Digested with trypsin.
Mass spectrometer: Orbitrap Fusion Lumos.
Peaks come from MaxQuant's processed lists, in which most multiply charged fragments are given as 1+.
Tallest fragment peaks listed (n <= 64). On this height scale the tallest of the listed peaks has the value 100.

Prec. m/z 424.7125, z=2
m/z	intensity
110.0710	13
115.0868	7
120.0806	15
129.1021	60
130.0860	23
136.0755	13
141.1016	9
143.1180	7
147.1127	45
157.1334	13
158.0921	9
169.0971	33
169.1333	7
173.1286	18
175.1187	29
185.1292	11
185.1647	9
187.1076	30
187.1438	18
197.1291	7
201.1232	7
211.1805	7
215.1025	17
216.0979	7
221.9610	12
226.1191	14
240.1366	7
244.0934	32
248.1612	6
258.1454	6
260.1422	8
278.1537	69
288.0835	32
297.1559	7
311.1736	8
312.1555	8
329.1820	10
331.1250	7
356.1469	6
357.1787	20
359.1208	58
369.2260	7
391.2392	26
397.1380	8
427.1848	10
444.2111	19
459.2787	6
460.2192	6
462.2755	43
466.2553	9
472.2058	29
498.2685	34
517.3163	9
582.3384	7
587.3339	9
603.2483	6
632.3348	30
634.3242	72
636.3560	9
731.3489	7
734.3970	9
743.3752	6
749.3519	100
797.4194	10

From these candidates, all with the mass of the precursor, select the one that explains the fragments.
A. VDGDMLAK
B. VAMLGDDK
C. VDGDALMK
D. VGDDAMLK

Result: C, VDGDALMK.

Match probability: 0.99
Assignments:
y1-H2O: 129.1021
y1-NH3: 130.0860
y1: 147.1127
a2: 187.1076
b2: 215.1025
GDA internal: 244.0934
y2-H2O: 260.1422
y2: 278.1537
DGD internal: 288.0835
GDAL internal: 357.1787
DGDA internal: 359.1208
y3: 391.2392
y4: 462.2755
y6: 634.3242
y7: 749.3519